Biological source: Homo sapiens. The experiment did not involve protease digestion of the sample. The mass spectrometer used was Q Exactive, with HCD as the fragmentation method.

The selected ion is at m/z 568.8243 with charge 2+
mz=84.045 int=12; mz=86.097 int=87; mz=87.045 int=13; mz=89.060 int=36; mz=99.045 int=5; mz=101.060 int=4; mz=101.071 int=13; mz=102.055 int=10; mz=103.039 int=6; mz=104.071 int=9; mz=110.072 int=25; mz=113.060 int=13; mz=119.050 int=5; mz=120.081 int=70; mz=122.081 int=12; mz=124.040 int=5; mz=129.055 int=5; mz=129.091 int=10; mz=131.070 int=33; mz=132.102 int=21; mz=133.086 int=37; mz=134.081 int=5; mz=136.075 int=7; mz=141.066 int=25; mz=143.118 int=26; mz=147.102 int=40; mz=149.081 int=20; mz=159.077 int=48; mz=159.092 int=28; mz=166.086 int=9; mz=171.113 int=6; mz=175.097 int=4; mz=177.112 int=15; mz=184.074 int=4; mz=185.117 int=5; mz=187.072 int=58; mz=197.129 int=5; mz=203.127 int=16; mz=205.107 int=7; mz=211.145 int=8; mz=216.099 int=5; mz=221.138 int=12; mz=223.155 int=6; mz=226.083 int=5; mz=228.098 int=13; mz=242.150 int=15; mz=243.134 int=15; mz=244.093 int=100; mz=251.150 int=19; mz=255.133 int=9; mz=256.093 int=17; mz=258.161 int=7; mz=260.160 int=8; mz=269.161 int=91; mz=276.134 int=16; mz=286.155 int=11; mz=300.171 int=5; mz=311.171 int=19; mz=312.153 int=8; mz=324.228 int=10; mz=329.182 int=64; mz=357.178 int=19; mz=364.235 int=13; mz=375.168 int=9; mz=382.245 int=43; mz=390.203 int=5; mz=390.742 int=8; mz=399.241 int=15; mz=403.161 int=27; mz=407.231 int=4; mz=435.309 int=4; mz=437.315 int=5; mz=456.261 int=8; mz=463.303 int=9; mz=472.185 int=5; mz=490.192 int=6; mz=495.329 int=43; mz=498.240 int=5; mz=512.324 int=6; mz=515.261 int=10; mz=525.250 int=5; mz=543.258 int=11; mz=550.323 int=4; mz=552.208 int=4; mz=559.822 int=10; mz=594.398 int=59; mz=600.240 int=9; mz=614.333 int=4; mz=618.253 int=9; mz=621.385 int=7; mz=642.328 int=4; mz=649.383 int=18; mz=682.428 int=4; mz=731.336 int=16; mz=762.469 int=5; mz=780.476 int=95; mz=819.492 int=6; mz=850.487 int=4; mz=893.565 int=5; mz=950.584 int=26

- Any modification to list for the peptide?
  The answer is no.

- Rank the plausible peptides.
  GEGLWVILHL [90%]

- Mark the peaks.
  m/z 244.093: b(3)
m/z 780.476: y(6)
m/z 269.161: y(2)
m/z 86.097: Imm-L/I
m/z 329.182: a(4)
m/z 594.398: y(5)
m/z 187.072: b(2)
m/z 159.077: a(2)
m/z 495.329: y(4)
m/z 382.245: y(3)
m/z 159.092: Imm-W
m/z 143.118: internal GL-CO
m/z 950.584: y(8)
m/z 110.072: Imm-H
m/z 132.102: y(1)
m/z 357.178: b(4)
m/z 251.150: y(2)-H2O
m/z 399.241: internal LWV
m/z 364.235: y(3)-H2O
m/z 84.045: Imm-E-H2O
m/z 286.155: internal WV
m/z 543.258: b(5)
m/z 102.055: Imm-E
m/z 559.822: precursor-H2O++
m/z 515.261: a(5)
m/z 463.303: internal VILH
m/z 390.742: y(6)++
m/z 456.261: internal GLWV
m/z 258.161: internal WV-CO
m/z 171.113: internal GL
m/z 512.324: internal LWVI
m/z 216.099: a(3)
m/z 300.171: internal LW
m/z 893.565: y(7)
m/z 226.083: b(3)-H2O
m/z 525.250: b(5)-H2O
m/z 642.328: b(6)
m/z 614.333: a(6)
m/z 850.487: b(8)-H2O